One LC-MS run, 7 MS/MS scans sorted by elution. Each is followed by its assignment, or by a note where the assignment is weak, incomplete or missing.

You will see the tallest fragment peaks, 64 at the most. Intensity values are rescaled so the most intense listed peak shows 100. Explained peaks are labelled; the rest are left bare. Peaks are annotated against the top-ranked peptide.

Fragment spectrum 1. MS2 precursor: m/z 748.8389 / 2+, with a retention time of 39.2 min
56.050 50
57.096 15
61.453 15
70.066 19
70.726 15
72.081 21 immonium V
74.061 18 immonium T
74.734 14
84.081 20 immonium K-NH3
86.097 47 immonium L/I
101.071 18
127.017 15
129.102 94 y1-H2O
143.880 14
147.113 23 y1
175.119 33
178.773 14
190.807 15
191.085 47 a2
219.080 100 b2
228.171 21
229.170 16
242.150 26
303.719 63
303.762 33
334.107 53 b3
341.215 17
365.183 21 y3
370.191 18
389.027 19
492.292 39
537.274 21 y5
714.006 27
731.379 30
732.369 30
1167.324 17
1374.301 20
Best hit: M(+15.99)ADLNANDVTAAM(+15.99)K (fairly confident, 90%)

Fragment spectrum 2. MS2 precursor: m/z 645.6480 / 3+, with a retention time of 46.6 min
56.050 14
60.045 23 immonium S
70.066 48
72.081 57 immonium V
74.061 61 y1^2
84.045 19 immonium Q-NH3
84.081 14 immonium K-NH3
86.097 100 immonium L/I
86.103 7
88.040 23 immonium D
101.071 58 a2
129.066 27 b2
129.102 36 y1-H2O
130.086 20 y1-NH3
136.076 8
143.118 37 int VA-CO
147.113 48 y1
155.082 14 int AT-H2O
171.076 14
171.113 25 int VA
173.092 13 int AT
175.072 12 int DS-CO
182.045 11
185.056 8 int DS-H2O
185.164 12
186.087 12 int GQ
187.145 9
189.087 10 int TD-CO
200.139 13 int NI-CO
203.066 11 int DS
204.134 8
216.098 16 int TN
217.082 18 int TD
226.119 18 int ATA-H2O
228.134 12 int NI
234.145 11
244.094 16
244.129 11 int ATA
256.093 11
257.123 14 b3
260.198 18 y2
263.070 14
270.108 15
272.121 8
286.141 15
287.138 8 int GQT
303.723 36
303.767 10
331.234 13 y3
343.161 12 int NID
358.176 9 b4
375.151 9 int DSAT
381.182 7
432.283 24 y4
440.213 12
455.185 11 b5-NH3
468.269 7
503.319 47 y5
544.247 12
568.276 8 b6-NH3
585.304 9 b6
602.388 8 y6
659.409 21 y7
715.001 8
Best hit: AGQTNIDSATDSDGVATALK (confident, 99%)

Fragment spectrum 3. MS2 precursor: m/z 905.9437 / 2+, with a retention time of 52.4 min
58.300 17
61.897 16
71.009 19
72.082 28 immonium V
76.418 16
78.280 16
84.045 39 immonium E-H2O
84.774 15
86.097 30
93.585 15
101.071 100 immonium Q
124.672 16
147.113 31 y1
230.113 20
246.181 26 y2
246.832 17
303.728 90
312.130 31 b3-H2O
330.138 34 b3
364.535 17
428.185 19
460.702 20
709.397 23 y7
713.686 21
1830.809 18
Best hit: NSQTESVEQVTSGFAVK (fairly confident, 90%)

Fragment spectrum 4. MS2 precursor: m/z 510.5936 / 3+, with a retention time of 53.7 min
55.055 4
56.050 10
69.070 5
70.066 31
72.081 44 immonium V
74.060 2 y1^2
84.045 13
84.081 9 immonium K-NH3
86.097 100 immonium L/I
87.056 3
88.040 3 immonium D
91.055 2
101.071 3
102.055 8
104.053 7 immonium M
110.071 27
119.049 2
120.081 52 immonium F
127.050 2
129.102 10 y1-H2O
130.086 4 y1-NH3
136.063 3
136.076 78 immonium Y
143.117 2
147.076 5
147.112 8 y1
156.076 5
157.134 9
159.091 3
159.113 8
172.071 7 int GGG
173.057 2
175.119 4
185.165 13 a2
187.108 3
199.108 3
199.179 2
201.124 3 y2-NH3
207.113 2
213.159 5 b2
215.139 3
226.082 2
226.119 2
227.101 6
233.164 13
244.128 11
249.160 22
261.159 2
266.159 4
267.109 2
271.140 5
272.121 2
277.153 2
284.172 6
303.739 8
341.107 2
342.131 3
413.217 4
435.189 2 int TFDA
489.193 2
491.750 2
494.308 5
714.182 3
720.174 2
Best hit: VIIGGGM(+15.99)AYTFDAAK (tentative, 55%)

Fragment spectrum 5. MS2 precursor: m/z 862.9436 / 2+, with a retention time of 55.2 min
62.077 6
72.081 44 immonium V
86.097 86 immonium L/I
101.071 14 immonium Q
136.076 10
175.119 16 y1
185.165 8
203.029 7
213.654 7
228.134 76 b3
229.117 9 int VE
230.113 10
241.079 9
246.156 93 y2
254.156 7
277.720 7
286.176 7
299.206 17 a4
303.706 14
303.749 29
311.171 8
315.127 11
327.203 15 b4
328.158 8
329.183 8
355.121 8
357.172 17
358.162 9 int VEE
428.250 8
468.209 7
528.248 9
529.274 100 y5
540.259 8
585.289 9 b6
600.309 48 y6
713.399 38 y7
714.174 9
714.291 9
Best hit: GGLVEEEGQILAPADAR (confident, 99%)

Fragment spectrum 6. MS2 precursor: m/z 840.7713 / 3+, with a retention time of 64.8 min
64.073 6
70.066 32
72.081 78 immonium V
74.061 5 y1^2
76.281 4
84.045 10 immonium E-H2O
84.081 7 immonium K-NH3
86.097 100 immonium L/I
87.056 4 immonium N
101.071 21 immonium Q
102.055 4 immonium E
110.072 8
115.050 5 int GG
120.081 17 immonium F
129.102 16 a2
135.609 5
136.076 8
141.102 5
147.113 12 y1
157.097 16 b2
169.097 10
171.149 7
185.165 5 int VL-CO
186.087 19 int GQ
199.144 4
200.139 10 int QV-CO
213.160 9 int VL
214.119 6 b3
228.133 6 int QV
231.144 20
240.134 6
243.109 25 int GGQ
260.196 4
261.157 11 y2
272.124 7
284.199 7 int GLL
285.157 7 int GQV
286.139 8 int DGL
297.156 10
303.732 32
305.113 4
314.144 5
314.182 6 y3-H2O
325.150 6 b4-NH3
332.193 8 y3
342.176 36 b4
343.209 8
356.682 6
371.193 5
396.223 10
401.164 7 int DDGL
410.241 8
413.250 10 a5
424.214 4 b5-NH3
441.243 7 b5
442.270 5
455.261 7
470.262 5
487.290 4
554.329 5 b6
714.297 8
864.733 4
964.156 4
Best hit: VGGQVLFDDGLLATTVTEKDEANK (fairly confident, 90%)

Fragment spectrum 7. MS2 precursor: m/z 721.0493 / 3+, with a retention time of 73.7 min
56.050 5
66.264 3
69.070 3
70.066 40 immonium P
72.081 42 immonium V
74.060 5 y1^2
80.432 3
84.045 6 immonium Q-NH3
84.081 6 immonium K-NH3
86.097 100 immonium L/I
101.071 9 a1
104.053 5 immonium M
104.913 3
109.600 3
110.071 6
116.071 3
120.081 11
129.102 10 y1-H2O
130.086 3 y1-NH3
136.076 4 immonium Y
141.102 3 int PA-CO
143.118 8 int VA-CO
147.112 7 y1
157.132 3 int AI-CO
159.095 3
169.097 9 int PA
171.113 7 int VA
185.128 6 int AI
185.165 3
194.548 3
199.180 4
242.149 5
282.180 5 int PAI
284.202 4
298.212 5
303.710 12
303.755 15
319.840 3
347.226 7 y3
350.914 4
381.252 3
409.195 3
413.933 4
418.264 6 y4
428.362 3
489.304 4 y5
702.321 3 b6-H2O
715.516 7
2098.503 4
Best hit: QTQYAQPAIVAMDAALAASLK (tentative, 60%)

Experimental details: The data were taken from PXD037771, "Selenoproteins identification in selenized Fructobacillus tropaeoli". This one is from Fructobacillus tropaeoli. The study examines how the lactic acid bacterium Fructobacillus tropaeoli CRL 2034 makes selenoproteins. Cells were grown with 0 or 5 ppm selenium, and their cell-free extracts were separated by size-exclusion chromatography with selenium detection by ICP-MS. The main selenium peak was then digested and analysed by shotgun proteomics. Experimental condition: strain: CRL 2034; material: cell-free extract; medium: MRSf; time: 24 h growth; extract: size-exclusion chromatography selenium peak fraction, trypsin digest. The proteins underwent trypsin digestion. Instrument = Q Exactive HF; fragmentation = HCD.